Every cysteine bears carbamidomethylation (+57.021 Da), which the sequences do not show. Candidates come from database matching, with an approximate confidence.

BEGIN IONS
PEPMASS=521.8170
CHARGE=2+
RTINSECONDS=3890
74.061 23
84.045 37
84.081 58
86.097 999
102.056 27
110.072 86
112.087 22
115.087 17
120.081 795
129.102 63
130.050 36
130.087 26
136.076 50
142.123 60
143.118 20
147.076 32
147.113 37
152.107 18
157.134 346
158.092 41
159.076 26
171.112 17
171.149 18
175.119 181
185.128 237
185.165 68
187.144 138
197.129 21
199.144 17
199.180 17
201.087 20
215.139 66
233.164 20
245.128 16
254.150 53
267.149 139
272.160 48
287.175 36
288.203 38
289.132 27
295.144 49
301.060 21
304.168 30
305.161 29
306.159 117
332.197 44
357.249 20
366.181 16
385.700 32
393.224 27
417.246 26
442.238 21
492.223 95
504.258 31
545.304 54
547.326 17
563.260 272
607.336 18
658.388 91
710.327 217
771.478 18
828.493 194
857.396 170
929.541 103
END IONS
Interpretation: ITGLLQELR
Est. probability: 0.99
Mods: none; Molecular formula: C46H83N13O14; Error: +1.2 ppm; Explained intensity: 38%; Observed mass: 1041.619 Da
Fragment annotation:
74.061,immonium T
84.045,immonium E-H2O
86.097,immonium L/I
102.056,immonium E
112.087,immonium R-NH3
158.092,y_1-NH3+
175.119,y_1+
187.144,a_2+
197.129,b_2-H2O+
215.139,b_2+
254.150,b_3-H2O+
272.160,b_3+
288.203,y_2+
417.246,y_3+
545.304,y_4+
658.388,y_5+
771.478,y_6+
828.493,y_7+
929.541,y_8+
Probable co-eluting peptide: ALFFAGEMR, 2+, precursor 521.26. Ions: b_2+ 185.128, y_2+ 306.159, b_3+ 332.197, y_4+ 492.223, y_5+ 563.260, y_6+ 710.327, y_7+ 857.396

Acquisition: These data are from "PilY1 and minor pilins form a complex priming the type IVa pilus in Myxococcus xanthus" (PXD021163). The sample originates from Myxococcus xanthus DK 1622. Conditions of this sample: strain: DK1622 derivative. The sample was digested using trypsin. Instrument | Q Exactive.